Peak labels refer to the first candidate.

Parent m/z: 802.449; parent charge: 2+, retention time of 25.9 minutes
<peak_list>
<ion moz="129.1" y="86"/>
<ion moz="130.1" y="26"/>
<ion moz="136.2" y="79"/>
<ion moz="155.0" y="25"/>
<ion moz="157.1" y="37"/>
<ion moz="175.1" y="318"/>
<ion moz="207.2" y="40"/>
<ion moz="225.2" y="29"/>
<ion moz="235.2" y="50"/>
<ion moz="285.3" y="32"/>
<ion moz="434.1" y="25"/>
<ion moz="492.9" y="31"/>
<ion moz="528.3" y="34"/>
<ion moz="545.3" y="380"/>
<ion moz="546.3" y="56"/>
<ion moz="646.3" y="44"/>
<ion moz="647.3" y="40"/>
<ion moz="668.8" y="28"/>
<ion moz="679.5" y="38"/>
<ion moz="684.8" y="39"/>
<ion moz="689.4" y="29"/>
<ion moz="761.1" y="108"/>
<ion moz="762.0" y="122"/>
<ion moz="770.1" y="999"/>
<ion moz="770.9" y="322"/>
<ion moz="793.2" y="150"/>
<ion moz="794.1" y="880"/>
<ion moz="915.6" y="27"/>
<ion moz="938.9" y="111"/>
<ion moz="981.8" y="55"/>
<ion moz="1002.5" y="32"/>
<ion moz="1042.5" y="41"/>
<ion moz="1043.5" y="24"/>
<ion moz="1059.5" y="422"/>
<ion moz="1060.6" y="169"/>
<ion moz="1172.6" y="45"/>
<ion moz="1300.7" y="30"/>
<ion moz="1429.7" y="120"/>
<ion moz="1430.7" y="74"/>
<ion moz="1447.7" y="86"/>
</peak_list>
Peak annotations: a1 (129.1); immonium Y (136.2); y1-H2O (157.1); y1 (175.1); y4-NH3 (528.3); y4 (545.3); y4 iso1 (546.3); b5 (689.4); parent-H2O 2+ (793.2); y8 (915.6); b9-NH3 (1042.5); b9 (1059.5); b9 iso1 (1060.6); b10 (1172.6); b11 (1300.7); b12 (1429.7); y12 (1447.7)
Top candidate: RLYQQLAADLKER - very strong, 99%
Modifications: none | Elemental formula: C70H118N22O21 | Intensity explained: 40% | Cleavages seen: 6 of 12

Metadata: The enzyme used for digestion was trypsin. The mass spectrometer used was Orbitrap Fusion, with HCD as the fragmentation method. Expect fragment mass errors of up to 0.5 m/z.